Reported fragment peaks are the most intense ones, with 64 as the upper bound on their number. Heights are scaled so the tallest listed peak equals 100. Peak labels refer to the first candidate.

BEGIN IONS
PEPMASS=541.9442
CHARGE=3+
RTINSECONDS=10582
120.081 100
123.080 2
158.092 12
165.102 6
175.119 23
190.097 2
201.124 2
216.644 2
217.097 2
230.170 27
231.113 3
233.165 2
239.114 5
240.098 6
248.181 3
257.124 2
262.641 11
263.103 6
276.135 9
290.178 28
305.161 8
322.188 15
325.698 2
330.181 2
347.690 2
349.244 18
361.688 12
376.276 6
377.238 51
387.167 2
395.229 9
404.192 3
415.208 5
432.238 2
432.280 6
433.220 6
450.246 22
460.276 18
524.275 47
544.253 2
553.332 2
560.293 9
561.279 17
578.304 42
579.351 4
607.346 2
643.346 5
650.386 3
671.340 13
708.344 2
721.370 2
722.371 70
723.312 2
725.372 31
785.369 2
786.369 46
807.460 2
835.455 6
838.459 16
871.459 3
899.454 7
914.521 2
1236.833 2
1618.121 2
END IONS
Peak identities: 175.12 = y1 +R, 322.19 = y2 +F, 450.25 = y3 +Q, 578.30 = y4 +Q, 725.37 = y5 +F, 838.46 = y6 +L, 377.24 = b1 +[+229.1629]-F, 524.28 = b2 +M[+15.9949], 671.34 = b3 +F, 786.37 = b4 +D, 899.45 = b5 +L, 158.09 = y1-NH3, 305.16 = y2-NH3, 432.24 = y3-H2O, 433.22 = y3-NH3, 560.29 = y4-H2O, 561.28 = y4-NH3, 708.34 = y5-NH3, 460.28 = b2-CH4SO, 607.35 = b3-CH4SO, 722.37 = b4-CH4SO, 835.46 = b5-CH4SO, 349.24 = a1, 643.35 = a3, 871.46 = a5, 257.12 = int QQ, 263.10 = int FD, 276.14 = int FQ, 404.19 = int FQQ, 120.08 = imm. F, 230.17 = whole tag
Possible identities:
1) [+229.1629]-FM[+15.9949]FDLFQQFR (prob. 99%)
PTMs: a TMT 6/10/11-plex tag on the N-terminus and oxidation on M2 | Error: -0.6 ppm | Share of listed intensity explained: 81% | Backbone bonds with an ion: 9 of 9 | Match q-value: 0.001 | Residues whose order the peaks leave open: none

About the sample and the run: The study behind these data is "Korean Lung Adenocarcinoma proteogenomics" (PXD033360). Sample organism: Homo sapiens. The sample: material: lung tissue; clinical group: never-smoker lung adenocarcinoma without EGFR or ALK alteration; extract: tryptic peptides, high-pH reversed-phase fraction, global proteome; fraction: 11. The protease used was trypsin. Fragmentation: HCD; instrument: Q Exactive.